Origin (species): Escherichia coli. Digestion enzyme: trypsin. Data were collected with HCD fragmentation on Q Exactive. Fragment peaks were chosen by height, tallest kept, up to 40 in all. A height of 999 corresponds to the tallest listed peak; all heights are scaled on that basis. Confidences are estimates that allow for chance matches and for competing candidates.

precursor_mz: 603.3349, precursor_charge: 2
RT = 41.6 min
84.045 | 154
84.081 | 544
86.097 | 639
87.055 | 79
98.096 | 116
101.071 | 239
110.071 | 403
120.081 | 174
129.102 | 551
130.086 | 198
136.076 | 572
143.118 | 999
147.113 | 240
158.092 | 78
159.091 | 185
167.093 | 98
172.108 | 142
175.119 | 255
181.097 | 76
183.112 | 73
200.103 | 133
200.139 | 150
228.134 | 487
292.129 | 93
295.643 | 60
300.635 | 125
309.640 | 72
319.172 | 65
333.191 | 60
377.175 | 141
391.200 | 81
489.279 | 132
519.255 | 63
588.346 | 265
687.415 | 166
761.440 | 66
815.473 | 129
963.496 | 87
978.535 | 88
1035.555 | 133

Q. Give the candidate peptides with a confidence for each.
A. (cam)-LGYQVVAVSGR (confidence 85%)

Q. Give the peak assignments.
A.
| m/z | ion |
|---|---|
| 175.119 | y1 |
| 319.172 | y3 |
| 489.279 | y5 |
| 588.346 | y6 |
| 687.415 | y7 |
| 815.473 | y8 |
| 978.535 | y9 |
| 1035.555 | y10 |
| 228.134 | b2 |
| 391.200 | b3 |
| 519.255 | b4 |
| 158.092 | y1-NH3 |
| 143.118 | a1 |
| 200.139 | a2 |
| 292.129 | int YQ |
| 84.045 | imm. Q-NH3 |
| 86.097 | imm. L/I |
| 101.071 | imm. Q |
| 136.076 | imm. Y |